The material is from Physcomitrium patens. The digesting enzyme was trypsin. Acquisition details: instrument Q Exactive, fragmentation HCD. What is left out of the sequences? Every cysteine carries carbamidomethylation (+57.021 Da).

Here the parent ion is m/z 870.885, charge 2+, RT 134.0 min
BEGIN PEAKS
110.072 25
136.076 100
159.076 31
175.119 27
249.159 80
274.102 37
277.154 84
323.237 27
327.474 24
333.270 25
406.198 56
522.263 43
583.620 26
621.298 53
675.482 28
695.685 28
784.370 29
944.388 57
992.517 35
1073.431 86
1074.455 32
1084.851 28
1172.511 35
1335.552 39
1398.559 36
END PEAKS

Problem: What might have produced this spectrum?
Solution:
* YLEYVECYPEGYR | 99%

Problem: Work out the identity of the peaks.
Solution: 136.076 -> Imm-Y, 175.119 -> y1, 249.159 -> a2, 277.154 -> b2, 406.198 -> b3, 621.298 -> y5, 784.370 -> y6, 944.388 -> y7, 1073.431 -> y8, 1172.511 -> y9, 1335.552 -> y10

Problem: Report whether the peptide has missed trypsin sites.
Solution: None were missed.

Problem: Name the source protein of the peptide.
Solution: Vitamin K epoxide reductase domain-containing protein (LOC112279682, A0A7I4DQM0), residues 340 to 352.

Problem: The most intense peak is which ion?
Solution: For m/z 136.076, the assignment is Imm-Y: the immonium ion of tyrosine.